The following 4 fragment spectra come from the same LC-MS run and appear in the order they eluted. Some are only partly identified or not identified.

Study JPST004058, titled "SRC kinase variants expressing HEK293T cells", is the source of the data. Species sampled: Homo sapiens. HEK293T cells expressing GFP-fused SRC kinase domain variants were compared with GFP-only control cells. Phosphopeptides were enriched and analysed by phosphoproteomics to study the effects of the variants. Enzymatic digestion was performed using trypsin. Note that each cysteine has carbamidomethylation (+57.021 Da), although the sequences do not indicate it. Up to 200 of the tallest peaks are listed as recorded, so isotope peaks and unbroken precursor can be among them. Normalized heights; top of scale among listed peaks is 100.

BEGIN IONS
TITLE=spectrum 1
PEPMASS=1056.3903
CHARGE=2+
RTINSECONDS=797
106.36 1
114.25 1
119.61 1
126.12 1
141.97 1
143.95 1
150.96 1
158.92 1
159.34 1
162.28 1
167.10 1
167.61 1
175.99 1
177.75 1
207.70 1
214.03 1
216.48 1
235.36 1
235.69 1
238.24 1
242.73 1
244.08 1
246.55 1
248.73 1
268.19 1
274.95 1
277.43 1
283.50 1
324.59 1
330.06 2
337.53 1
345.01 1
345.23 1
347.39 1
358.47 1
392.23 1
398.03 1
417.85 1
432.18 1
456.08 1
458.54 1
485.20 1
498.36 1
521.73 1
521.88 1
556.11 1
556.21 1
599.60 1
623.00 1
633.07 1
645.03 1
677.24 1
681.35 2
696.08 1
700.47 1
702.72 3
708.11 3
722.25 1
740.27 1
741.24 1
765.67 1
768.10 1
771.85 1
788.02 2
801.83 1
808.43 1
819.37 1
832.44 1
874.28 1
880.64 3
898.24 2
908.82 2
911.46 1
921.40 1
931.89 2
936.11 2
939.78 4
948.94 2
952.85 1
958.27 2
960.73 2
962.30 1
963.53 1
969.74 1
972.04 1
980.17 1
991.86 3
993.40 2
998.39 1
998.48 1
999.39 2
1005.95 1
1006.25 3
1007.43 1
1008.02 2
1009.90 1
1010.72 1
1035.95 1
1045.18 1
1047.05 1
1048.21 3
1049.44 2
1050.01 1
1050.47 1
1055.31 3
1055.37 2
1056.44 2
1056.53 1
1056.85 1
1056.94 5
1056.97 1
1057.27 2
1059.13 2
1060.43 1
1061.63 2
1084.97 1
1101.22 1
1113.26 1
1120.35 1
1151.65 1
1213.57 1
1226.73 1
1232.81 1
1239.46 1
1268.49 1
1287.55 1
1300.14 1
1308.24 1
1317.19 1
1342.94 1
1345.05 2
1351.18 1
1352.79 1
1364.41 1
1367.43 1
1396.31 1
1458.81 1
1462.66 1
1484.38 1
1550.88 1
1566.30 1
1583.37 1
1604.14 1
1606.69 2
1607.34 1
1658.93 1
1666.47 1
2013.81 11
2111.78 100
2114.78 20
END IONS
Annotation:
ion	m/z
y7	898.24
b7	681.35
b10 +STE	998.48
parent	2111.78
Leading candidate: RGGHSSVSTESES[+79.9663]SSFHS[+79.9663]S (very low, 10%); RGGHSSVSTESESSS[+79.9663]FHS[+79.9663]S (very low, 10%); RGGHSSVSTESESS[+79.9663]SFHS[+79.9663]S (very low, 5%); RGGHSSVSTESES[+79.9663]SSFHSS[+79.9663] (very low, 5%)
Same sequence; the site is what is uncertain.

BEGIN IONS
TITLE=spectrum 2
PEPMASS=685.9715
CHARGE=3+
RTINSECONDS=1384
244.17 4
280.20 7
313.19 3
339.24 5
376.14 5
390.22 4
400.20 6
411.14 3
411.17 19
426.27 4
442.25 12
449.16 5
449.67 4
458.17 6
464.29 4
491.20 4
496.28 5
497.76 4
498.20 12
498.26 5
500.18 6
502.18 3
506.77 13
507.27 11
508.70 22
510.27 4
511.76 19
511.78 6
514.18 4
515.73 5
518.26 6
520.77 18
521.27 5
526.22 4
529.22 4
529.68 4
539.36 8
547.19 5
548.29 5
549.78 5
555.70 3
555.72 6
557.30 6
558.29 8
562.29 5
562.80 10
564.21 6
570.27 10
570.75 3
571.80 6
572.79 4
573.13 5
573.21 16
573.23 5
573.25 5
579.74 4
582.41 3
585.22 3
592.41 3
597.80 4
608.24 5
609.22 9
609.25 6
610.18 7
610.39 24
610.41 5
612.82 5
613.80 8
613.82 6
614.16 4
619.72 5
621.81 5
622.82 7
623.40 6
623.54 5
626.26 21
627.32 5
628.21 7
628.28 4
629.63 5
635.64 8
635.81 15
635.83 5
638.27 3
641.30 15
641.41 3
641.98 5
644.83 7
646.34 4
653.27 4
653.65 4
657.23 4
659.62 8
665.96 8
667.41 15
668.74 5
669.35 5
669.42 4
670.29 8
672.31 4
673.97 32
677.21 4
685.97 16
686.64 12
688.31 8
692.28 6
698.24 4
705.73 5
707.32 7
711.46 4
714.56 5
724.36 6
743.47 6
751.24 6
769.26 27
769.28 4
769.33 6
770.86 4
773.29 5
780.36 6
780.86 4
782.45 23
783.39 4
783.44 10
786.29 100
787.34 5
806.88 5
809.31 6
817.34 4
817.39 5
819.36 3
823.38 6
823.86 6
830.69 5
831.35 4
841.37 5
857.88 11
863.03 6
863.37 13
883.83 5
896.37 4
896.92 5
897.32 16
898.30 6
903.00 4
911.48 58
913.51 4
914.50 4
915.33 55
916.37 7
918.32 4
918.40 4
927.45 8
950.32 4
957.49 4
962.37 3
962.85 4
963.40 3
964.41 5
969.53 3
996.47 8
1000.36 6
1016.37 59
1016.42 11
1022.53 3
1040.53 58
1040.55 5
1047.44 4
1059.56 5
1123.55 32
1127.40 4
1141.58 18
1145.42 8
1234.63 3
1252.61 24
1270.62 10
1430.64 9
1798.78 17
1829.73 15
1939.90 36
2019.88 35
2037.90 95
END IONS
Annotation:
ion	m/z
y2 +PK	244.17
y3 +S[+79.9663]	411.17
y4 +S	498.20
y5 +Q	626.26
y6 +C	786.29
y7 +E	915.33
y7^2+	458.17
y8 +T	1016.37
y8^2+	508.70
y9 +E	1145.42
y9^2+	573.21
y17^2+	964.41
b3 +KPL	339.24
b4 +S	426.27
b5 +L	539.36
b6 +A	610.39
b7 +G	667.41
b8 +D	782.45
b9 +E	911.48
b10 +E	1040.53
b10^2+	520.77
b11 +T	1141.58
b12 +E	1270.62
b12^2+	635.81
b13 +C	1430.64
b15^2+ +QS	823.38
y3-H3PO4	313.19
y5-H2O	608.24
y5-NH3	609.22
y6-H3PO4	688.31
y6-NH3	769.26
y7-H3PO4	817.34
y7-H2O	897.32
y7-NH3	898.30
y7-H2O^2+	449.16
y8-H3PO4	918.40
y8-NH3^2+	500.18
y9-H3PO4	1047.44
y9-H2O	1127.40
y9-H2O^2+	564.21
b10-H2O	1022.53
b10-H2O^2+	511.76
b11-H2O	1123.55
b11-H2O^2+	562.29
b12-H2O	1252.61
b13-NH3^2+	707.32
b14-H2O^2+	770.86
b16-H3PO4^2+	857.88
parent^3+	685.97
y7-H2O^2+ 13C	449.67
b10^2+ 13C	521.27
Leading candidate: KPLSLAGDEETECQSS[+79.9663]PK (high, 95%)

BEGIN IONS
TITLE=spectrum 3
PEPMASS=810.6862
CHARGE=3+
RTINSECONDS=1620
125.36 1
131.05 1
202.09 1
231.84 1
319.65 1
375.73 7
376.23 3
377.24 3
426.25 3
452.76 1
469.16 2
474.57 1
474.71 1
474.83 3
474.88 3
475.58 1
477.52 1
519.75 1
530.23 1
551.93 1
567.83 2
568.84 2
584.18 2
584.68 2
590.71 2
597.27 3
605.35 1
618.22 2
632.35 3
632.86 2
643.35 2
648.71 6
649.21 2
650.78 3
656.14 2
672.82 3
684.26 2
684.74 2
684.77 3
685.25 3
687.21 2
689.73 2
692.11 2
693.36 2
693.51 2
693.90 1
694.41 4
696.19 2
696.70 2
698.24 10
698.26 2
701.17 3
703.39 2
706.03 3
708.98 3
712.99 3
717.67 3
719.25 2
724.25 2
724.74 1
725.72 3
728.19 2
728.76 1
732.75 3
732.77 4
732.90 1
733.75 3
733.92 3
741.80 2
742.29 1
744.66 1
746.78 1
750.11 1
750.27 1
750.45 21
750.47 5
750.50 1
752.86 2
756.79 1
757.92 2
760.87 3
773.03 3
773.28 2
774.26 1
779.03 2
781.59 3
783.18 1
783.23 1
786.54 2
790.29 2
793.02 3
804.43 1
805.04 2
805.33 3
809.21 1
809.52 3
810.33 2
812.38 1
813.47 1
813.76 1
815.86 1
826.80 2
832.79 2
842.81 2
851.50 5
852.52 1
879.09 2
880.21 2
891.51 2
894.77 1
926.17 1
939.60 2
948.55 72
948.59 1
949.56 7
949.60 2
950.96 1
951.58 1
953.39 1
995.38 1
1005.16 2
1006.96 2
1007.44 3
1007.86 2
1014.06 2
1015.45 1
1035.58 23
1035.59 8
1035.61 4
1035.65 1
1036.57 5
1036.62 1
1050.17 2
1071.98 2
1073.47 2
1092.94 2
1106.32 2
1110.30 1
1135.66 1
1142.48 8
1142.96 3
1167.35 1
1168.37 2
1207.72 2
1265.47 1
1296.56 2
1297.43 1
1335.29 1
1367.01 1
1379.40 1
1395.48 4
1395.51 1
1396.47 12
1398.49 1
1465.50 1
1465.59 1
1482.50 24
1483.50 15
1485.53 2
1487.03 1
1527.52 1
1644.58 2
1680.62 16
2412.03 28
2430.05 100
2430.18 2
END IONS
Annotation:
ion	m/z
y7	750.45
y7^2+	375.73
y8 +T	851.50
y8^2+	426.25
y9 +P	948.55
y10 +S	1035.58
y11^2+ +V	567.83
y12^2+ +E	632.35
y18^2+	1007.44
b10	1167.35
b10^2+	584.18
b11^2+ +E	648.71
b12 +V	1395.48
b12^2+	698.24
b13 +S	1482.50
b14^2+ +P	790.29
b15 +T	1680.62
b20^2+	1092.94
b21^2+ +V	1142.48
b12-NH3^2+	689.73
b13-NH3	1465.50
b13-H2O^2+	732.75
parent	2430.05
y7^2+ 13C	376.23
b10^2+ 13C	584.68
y12^2+ 13C	632.86
b11^2+ 13C	649.21
y9 13C	949.56
b13 13C	1483.50
Leading candidate: SNSQSDS[+79.9663]HDEEVSPTPPNPVVK (very low, 35%); SNSQS[+79.9663]DSHDEEVSPTPPNPVVK (very low, 30%); S[+79.9663]NSQSDSHDEEVSPTPPNPVVK (very low, 15%); SNS[+79.9663]QSDSHDEEVSPTPPNPVVK (very low, 5%)
Same sequence; the site is what is uncertain.

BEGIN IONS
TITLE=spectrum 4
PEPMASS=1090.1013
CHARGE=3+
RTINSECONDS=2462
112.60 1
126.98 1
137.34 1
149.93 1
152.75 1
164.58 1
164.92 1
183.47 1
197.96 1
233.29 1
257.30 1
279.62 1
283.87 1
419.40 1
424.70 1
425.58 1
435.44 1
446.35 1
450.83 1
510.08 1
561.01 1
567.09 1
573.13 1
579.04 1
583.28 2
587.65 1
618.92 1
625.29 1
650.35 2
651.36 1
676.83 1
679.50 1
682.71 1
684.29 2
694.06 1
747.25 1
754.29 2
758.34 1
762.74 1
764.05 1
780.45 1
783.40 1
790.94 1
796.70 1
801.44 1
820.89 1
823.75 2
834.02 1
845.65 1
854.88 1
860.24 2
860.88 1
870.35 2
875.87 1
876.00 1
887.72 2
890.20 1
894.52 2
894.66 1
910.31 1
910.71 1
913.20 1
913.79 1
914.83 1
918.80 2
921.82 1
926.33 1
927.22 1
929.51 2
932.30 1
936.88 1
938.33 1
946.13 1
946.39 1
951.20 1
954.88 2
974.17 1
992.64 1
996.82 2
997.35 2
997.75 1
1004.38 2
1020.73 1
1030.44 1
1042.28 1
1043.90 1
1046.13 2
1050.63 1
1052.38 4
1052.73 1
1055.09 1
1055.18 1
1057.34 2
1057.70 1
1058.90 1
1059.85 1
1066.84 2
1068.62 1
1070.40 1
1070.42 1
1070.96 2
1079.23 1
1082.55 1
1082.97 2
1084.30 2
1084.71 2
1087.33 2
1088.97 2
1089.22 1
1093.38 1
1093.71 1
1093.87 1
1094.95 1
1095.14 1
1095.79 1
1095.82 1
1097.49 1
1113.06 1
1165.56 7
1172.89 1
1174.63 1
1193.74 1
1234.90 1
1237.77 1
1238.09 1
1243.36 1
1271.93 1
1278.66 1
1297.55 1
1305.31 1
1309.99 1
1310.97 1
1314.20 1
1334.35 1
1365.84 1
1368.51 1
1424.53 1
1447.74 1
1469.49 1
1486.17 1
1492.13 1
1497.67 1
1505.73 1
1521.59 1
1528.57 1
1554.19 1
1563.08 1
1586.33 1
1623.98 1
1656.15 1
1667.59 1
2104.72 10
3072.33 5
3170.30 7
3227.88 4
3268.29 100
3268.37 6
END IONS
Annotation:
ion	m/z
y5	650.35
y10	1165.56
y10^2+	583.28
y11 +L	1278.66
y26^2+	1528.57
b12	1297.55
b18^2+	1052.38
b23^2+	1309.99
y22-NH3^2+	1310.97
parent	3268.29
y5 13C	651.36
Leading candidate: VLSGNCNHQEGTS[+79.9663]S[+79.9663]DDELPSAEMIDFQK (very low, 25%); VLS[+79.9663]GNCNHQEGTSS[+79.9663]DDELPSAEMIDFQK (very low, 15%); VLS[+79.9663]GNCNHQEGTS[+79.9663]SDDELPSAEMIDFQK (very low, 10%); VLS[+79.9663]GNCNHQEGT[+79.9663]SSDDELPSAEMIDFQK (very low, 5%)
Same sequence; the site is what is uncertain.